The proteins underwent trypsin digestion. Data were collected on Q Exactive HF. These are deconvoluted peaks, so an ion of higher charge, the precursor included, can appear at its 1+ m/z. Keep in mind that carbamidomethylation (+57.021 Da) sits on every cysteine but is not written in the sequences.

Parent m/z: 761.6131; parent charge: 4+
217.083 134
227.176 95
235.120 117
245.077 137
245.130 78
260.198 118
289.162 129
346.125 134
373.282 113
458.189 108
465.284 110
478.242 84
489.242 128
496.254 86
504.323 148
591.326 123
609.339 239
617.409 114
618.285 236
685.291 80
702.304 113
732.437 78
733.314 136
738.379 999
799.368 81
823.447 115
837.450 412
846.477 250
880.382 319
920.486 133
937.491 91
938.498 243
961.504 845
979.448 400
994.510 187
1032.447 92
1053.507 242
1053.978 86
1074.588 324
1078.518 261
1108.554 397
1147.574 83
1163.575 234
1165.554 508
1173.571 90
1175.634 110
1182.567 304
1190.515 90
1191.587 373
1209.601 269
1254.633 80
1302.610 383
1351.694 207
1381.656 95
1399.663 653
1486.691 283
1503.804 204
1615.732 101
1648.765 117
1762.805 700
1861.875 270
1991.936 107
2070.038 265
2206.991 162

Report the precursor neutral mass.
The neutral mass is 3042.423 Da, from (m/z − 1.00728) × 4.

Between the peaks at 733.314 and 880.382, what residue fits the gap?
For a gap of 147.068, the match is phenylalanine (F), with residue mass 147.068.

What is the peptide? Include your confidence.
HGLTSLEVTDEVFESPHSVVFDEAENR [99%]

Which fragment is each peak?
217.08 int. TD
235.12 int. PH
245.08 int. DE
289.16 y2
346.13 int. TDE
478.24 b5-H2O
489.24 y4
496.25 b5
591.33 b6-H2O
609.34 b6
618.29 y5
733.31 y6
738.38 b7
799.37 y14-H2O(2+)
837.45 b8
880.38 y7
920.49 b9-H2O
938.50 b9
979.45 y8
1078.52 y9
1165.55 y10
1182.57 b11
1302.61 y11
1381.66 y12-H2O
1399.66 y12
1486.69 y13
1615.73 y14
1762.81 y15
1861.88 y16
2206.99 y19